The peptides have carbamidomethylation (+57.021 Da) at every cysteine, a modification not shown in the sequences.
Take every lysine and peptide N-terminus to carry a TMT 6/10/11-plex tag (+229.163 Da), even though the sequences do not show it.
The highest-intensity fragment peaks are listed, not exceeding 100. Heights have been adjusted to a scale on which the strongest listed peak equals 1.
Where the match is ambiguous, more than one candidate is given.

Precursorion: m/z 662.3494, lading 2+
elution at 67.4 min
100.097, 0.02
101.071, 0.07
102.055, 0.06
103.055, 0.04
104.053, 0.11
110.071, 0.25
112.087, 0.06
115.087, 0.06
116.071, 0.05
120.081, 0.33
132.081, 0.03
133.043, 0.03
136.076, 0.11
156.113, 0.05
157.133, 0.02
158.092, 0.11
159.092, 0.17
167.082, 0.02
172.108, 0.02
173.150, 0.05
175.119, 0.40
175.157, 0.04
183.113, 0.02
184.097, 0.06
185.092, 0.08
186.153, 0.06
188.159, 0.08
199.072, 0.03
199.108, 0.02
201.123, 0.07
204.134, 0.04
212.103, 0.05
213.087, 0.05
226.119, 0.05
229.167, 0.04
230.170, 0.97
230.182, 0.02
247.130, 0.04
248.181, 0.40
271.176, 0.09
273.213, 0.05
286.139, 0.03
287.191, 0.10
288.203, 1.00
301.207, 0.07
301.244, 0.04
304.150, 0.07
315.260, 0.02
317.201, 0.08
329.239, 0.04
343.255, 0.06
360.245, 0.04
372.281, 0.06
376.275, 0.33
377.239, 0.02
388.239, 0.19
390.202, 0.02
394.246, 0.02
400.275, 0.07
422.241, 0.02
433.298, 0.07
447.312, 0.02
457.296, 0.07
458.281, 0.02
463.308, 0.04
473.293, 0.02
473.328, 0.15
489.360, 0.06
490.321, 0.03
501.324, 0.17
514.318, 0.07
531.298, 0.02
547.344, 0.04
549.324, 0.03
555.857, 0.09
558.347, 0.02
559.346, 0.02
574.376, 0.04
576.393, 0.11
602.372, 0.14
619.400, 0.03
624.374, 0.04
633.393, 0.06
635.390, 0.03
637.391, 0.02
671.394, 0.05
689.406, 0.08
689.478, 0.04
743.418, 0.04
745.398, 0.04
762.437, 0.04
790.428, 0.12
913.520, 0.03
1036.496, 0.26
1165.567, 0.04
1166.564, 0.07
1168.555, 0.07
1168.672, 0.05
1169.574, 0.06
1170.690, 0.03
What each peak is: 102.055 [imm E], 104.053 [imm M], 112.087 [imm R-NH3], 120.081 [imm F], 158.092 [y1-NH3], 175.119 [y1], 230.170 [intact tag], 271.176 [y2-NH3], 287.191 [b1], 288.203 [y2], 372.281 [a2], 400.275 [b2], 457.296 [b3], 514.318 [b4], 762.437 [a6], 790.428 [b6], 1036.496 [b8]
Assignment: GLGGFEMDLR, 0.99
Mods: only the fixed ones; Elemental formula: C55[13C]4H95N14[15N]O17S; Calculated mass: 1322.6856 Da; Mass error: -1.0 ppm; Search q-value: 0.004; Protein: Hypoxia up-regulated protein 1 (HYOU1, A0A669BHA9); Residues: 263-272

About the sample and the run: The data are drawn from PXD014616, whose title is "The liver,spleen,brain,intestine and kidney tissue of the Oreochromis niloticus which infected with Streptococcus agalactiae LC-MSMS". Source species: Oreochromis niloticus niloticus. Recorded for this sample: fraction: 10. The proteins had been digested by trypsin. Fragment spectra were generated by HCD and measured on Q Exactive.